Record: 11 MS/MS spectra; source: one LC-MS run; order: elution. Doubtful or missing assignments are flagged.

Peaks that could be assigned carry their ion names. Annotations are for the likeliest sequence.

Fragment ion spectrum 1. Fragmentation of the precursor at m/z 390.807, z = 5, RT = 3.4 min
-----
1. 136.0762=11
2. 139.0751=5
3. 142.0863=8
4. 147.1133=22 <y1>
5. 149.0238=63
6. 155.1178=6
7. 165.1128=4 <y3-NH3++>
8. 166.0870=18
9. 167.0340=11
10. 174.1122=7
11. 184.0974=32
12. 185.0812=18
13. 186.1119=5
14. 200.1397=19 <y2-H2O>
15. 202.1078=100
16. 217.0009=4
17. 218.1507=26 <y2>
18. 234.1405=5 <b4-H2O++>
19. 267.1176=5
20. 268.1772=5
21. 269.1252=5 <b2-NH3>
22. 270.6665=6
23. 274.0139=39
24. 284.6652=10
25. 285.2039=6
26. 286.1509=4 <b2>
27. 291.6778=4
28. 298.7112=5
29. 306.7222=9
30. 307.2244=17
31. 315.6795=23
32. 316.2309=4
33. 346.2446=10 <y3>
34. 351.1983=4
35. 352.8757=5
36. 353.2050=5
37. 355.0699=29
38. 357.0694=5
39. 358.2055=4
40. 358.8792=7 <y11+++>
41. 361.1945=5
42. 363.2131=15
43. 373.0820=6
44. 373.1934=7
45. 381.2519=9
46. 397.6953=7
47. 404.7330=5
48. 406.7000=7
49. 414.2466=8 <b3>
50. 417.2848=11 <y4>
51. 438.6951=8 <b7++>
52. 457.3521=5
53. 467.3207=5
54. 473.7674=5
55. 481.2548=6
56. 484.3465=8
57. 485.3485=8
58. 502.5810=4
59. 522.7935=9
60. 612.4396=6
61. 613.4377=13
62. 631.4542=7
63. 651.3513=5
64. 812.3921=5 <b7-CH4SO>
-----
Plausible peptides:
1) ERKAM(ox)EDMRKGGGAAKAK (70%)
2) ERKAMEDM(ox)RKGGGAAKAK (20%)

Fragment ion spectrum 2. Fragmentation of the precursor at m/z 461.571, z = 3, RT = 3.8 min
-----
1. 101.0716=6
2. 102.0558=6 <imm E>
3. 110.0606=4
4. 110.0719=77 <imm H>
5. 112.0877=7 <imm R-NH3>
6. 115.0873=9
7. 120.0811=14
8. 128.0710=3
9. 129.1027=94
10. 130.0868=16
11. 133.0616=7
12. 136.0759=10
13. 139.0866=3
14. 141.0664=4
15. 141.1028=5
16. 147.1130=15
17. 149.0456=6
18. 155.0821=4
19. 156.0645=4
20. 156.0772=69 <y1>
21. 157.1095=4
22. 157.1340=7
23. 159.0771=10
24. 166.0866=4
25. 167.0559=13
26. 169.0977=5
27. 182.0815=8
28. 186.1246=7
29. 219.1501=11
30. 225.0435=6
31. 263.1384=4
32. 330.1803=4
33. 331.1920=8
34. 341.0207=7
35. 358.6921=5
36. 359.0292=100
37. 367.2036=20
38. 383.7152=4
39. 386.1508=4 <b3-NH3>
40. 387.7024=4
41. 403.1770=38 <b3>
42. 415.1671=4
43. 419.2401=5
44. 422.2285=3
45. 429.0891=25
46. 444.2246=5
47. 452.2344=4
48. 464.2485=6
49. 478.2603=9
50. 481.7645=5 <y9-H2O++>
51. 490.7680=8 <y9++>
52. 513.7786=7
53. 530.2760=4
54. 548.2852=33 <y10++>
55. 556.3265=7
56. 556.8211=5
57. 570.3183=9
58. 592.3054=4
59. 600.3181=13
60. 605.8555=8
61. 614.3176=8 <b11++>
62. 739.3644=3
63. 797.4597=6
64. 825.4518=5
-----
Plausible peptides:
1) RMDKRTPGVGEH (65%)

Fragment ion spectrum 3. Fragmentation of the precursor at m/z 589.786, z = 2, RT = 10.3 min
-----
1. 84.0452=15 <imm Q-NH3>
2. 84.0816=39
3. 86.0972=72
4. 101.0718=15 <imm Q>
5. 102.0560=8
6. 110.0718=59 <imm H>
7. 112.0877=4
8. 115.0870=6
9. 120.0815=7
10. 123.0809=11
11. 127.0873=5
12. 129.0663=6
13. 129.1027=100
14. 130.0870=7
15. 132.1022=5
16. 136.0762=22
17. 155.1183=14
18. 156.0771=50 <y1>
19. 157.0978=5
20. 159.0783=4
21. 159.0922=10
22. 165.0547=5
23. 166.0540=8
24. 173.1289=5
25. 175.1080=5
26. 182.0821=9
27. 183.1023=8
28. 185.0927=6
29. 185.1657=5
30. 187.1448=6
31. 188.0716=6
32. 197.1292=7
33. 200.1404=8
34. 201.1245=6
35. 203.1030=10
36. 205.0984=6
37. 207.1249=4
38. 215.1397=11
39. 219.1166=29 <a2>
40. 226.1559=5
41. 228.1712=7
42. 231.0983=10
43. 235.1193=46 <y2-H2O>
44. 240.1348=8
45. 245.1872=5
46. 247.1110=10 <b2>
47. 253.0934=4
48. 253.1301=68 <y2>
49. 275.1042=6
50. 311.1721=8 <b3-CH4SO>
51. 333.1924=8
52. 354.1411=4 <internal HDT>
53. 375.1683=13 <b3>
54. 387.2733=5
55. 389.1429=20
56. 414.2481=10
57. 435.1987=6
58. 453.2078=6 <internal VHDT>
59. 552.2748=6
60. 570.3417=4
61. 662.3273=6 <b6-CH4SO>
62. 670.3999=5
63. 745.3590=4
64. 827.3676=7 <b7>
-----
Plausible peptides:
1) M(ox)VQVHDTVPH (99%)
Theoretical neutral mass: 1177.5550 Da; Cleavages seen: 5 of 9

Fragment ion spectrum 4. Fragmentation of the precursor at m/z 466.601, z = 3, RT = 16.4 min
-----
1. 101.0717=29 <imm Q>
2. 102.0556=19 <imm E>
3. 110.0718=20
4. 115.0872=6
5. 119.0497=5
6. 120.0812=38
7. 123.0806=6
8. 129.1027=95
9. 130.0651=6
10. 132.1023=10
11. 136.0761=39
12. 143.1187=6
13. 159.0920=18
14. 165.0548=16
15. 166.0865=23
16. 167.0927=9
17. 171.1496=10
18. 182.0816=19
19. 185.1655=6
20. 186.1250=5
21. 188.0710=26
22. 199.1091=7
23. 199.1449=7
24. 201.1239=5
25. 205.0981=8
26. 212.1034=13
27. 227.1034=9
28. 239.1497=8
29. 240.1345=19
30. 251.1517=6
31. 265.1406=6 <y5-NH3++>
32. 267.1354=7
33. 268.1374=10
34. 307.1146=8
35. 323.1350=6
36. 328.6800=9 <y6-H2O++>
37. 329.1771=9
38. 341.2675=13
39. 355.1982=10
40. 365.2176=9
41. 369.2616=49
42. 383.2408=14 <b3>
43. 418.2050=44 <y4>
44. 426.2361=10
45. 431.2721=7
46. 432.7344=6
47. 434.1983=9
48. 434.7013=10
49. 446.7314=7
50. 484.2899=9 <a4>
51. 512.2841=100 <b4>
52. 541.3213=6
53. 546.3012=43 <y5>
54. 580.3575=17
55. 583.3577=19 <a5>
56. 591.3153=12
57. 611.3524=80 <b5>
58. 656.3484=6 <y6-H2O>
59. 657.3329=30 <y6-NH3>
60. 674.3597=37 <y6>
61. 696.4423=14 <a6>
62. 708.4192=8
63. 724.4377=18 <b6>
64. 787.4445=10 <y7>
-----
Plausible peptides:
1) (fo)-RVVEVIQKGRAD (70%)

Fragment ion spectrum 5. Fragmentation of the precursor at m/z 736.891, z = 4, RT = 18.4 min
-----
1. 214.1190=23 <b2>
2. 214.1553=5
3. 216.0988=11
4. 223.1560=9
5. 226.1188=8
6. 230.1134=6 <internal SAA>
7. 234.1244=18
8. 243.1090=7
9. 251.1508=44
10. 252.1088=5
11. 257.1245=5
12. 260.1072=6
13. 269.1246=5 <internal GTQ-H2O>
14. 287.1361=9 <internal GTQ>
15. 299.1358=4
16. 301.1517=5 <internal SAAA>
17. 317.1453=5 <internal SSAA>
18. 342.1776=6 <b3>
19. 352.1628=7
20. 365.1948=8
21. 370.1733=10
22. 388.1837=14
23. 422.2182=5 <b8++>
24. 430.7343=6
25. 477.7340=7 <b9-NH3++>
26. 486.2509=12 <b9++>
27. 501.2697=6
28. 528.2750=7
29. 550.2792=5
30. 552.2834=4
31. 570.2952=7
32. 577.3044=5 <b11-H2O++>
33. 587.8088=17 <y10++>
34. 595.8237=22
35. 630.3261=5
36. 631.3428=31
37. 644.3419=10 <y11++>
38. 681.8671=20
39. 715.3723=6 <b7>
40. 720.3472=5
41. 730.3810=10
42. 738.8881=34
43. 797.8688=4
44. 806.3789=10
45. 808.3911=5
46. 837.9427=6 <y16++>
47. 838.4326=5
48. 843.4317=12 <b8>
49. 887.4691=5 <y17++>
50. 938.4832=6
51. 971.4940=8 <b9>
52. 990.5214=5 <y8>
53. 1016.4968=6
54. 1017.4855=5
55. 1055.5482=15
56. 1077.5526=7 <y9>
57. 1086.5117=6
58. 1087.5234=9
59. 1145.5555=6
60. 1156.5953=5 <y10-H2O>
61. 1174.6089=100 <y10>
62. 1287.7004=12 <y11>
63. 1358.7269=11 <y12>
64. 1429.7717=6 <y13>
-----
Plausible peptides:
1) VNQSKGTQQVTVSSAAALPSSEQERIKT (90%)
Theoretical neutral mass: 2943.5261 Da; Cleavages seen: 13 of 27

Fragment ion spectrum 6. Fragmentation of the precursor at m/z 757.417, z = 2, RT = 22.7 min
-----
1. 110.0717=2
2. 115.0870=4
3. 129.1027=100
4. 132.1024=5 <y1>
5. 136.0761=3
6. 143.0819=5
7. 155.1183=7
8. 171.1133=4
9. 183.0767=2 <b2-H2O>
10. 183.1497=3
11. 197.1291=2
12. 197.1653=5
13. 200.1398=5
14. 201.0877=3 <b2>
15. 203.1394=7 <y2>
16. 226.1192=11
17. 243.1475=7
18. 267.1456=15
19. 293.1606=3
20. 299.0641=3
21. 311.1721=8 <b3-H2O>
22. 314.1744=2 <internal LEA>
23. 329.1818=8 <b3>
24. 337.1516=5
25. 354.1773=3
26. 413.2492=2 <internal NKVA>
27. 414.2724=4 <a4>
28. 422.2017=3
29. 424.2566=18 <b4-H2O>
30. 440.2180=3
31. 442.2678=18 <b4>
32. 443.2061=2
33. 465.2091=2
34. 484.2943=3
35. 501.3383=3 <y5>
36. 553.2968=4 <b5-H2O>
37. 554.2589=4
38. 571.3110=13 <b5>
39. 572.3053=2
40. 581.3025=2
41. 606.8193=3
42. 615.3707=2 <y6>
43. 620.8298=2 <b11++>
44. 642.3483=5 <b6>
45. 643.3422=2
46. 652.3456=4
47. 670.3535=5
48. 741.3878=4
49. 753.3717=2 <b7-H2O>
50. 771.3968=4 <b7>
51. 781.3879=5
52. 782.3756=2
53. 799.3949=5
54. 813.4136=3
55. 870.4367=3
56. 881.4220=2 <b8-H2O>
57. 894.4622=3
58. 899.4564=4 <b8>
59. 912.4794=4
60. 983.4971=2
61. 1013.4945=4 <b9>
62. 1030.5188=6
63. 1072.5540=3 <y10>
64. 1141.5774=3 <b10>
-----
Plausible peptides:
1) (fo)-TAKLEAEQNKVAAL (90%)
Theoretical neutral mass: 1512.8148 Da; Cleavages seen: 12 of 13

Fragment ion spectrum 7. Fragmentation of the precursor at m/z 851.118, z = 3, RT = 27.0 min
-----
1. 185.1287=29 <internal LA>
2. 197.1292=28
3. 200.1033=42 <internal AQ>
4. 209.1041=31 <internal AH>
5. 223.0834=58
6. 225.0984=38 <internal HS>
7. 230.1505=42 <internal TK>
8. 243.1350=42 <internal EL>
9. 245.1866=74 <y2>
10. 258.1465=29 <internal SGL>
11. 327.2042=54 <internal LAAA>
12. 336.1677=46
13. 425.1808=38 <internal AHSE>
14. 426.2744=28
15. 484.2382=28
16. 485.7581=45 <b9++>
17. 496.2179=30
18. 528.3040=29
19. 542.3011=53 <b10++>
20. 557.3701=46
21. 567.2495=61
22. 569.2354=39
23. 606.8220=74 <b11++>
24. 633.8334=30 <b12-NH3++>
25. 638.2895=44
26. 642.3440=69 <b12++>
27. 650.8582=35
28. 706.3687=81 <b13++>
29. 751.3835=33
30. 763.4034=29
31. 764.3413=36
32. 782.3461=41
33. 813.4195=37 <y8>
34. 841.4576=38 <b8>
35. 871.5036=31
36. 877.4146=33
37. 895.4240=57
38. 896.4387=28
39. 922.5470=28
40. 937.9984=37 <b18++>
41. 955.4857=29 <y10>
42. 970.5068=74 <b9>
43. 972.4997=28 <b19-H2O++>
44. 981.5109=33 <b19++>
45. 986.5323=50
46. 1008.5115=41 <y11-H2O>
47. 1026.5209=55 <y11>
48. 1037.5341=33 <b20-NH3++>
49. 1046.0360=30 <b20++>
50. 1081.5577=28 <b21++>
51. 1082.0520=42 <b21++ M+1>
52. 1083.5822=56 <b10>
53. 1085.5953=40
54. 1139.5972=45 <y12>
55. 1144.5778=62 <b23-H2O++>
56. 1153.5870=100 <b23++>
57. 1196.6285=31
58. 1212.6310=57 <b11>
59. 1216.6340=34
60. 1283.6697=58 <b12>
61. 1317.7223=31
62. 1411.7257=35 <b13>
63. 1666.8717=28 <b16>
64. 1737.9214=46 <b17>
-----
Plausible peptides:
1) AATKQRNAELEAQLAAAHSEASGLL with an M+1 precursor (99%)
Theoretical neutral mass: 2549.3198 Da; Cleavages seen: 15 of 24

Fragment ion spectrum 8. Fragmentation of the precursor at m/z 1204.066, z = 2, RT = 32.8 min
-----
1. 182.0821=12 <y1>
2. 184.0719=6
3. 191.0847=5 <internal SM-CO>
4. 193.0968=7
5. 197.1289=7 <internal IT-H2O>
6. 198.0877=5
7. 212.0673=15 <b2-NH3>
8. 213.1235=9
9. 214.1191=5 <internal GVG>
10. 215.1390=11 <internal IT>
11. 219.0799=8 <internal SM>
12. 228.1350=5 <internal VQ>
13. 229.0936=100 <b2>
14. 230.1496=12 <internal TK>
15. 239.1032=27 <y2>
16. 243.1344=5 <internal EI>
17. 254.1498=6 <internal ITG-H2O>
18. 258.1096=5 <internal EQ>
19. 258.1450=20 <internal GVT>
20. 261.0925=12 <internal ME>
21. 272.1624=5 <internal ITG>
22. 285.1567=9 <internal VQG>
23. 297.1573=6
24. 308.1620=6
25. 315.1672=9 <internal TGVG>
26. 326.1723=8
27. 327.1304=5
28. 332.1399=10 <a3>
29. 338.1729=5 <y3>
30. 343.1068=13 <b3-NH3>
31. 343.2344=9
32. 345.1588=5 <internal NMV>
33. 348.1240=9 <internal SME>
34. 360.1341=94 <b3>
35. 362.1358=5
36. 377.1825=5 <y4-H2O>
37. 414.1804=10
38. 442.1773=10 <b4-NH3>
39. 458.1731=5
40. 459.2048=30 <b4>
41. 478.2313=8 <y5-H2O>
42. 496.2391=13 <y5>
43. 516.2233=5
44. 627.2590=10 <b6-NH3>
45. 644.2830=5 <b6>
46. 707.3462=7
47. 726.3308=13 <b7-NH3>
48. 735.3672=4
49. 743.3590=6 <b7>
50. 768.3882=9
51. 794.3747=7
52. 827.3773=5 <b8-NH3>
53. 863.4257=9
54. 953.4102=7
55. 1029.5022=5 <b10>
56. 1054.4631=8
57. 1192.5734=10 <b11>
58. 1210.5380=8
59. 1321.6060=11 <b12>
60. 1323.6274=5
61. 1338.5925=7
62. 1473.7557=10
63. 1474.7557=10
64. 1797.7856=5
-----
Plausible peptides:
1) NNMVQGVTKGYEQSMEITGVGY with an M+2 precursor (98%)
Theoretical neutral mass: 2404.1039 Da; Cleavages seen: 12 of 21

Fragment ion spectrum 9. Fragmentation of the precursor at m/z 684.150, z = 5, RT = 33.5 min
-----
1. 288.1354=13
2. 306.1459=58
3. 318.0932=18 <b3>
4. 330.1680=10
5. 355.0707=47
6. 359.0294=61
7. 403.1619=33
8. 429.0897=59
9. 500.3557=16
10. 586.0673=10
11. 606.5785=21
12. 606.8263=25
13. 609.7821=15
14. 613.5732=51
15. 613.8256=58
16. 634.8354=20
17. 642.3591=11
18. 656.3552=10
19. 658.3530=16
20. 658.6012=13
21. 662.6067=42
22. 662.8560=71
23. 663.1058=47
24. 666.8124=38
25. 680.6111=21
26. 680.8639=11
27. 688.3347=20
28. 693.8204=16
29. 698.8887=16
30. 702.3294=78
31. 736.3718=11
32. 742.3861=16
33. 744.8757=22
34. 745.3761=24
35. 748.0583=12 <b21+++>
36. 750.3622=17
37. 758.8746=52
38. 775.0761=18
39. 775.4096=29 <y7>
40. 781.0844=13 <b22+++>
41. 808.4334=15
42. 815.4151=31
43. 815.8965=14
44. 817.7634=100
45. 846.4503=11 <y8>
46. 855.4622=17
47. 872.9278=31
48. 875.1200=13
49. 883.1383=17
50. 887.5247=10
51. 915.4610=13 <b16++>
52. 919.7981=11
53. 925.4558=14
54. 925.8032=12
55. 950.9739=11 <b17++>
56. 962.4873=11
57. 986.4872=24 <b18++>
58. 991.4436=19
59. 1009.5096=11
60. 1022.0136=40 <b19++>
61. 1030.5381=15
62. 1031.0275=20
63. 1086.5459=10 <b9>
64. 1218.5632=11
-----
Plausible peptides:
1) SDDLERKLETARQESAAAAKAVDDANKQMAAL (90%)
Theoretical neutral mass: 3415.7002 Da; Cleavages seen: 10 of 31

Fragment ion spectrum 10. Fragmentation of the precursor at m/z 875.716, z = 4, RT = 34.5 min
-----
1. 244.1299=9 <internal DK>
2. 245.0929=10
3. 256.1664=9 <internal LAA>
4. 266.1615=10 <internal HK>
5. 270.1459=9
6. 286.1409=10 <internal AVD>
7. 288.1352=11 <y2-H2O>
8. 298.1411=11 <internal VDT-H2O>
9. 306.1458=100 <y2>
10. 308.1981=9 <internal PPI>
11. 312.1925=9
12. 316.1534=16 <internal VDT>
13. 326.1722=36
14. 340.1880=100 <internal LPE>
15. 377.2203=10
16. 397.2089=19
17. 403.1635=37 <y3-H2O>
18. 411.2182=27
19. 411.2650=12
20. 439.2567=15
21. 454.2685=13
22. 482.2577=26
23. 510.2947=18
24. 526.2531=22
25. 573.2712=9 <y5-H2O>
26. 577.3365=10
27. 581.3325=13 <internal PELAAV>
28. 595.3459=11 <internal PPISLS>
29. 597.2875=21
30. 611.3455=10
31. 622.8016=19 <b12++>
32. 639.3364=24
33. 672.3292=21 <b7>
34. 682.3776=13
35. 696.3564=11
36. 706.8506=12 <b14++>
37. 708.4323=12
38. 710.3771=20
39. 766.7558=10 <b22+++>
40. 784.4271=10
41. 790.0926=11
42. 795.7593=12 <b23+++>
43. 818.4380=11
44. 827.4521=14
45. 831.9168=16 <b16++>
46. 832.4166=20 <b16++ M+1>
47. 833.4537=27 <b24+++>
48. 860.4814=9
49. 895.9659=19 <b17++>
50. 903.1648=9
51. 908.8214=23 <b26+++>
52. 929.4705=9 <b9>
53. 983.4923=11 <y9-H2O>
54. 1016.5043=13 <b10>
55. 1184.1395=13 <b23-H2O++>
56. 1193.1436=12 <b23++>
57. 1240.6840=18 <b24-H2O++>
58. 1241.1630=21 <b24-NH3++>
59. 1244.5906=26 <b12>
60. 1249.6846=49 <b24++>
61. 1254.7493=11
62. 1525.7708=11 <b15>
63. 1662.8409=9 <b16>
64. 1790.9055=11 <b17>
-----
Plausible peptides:
1) GVKGTNDKESPMPAIHKPPISLSLPELAAVDTW with an M+1 precursor (90%)
Theoretical neutral mass: 3497.8228 Da; Cleavages seen: 13 of 32

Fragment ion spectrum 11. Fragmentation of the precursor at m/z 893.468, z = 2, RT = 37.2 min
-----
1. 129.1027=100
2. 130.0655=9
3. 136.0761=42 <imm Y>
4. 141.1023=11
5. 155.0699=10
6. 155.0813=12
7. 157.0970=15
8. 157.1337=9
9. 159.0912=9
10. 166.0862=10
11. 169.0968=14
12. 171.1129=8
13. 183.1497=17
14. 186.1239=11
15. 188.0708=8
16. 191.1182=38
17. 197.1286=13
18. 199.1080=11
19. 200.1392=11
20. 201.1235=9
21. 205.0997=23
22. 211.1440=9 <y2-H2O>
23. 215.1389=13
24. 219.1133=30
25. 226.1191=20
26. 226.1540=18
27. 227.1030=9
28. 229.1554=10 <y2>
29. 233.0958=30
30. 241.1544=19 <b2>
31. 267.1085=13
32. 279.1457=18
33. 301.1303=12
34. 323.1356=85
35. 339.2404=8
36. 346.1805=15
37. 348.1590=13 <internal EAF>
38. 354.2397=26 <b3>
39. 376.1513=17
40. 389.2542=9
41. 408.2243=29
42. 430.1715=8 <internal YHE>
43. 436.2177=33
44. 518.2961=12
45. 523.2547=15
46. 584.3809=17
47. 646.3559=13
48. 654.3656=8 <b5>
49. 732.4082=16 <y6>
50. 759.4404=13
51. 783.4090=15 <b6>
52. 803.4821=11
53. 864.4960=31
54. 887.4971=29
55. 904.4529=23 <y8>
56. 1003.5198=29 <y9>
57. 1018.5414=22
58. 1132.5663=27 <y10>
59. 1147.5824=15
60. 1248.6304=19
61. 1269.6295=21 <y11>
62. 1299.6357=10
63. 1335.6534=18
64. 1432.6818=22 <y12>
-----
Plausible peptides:
1) (fo)-VLIYHEVGDEAFRPL (85%)
Theoretical neutral mass: 1784.9097 Da; Cleavages seen: 8 of 14

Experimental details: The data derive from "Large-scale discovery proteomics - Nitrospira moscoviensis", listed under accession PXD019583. The origin of the sample is Nitrospira moscoviensis. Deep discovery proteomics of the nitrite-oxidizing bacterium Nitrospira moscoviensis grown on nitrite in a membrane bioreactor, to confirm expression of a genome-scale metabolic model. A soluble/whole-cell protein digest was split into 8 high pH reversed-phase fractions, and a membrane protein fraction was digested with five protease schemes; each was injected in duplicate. Sample conditions: strain: M-1; genome: NZ_CP011801.1; material: cells; medium: NOB mineral salts medium with nitrite; setting: membrane bioreactor, steady state; extract: membrane protein fraction (DDM solubilised). The digestion used chymotrypsin. Instrument | Q Exactive.